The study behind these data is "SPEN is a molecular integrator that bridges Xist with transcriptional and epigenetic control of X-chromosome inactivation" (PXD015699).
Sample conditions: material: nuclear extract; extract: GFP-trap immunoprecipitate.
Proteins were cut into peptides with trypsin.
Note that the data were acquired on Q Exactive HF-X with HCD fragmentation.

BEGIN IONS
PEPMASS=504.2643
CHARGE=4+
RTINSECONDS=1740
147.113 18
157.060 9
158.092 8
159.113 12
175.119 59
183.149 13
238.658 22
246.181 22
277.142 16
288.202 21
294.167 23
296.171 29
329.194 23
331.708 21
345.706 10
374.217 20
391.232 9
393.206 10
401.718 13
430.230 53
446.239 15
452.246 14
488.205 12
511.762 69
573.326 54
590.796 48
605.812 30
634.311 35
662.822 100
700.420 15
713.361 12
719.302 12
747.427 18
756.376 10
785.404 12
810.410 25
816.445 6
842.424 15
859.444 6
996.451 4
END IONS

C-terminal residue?
R, that is, arginine.

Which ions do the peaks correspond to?
* 175.119 = y1 +R
* 329.194 = y3 +PG
* 401.718 = y7++
* 859.444 = y8 +G
* 430.230 = y8++
* 511.762 = y9++ +Y
* 590.796 = y11++ +SA
* 634.311 = y12++ +S
* 662.822 = y13++ +G
* 294.167 = b2 +HR
* 296.171 = b5++ +PLS
* 345.706 = b6++ +V
* 747.427 = b7 +G
* 374.217 = b7++
* 158.092 = y1-NH3
* 785.404 = y7-NH3
* 393.206 = y7-NH3++
* 842.424 = y8-NH3
* 277.142 = b2-NH3
* 573.326 = b5-H2O
* 816.445 = b8-H2O
* 452.246 = b9-H2O++
* 756.376 = b15-H2O++

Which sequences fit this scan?
  HRPLSVGSSAYGPGYRPGR [99%]

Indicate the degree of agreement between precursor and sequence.
Theory gives m/z 504.2646; the error is then -0.6 ppm.

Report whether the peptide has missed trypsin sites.
Count: 0.

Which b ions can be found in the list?
b2, b5, b6 and b7.

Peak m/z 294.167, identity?
The ion at m/z 294.167 is b2, corresponding to the first 2 residues (HR), charge 1+.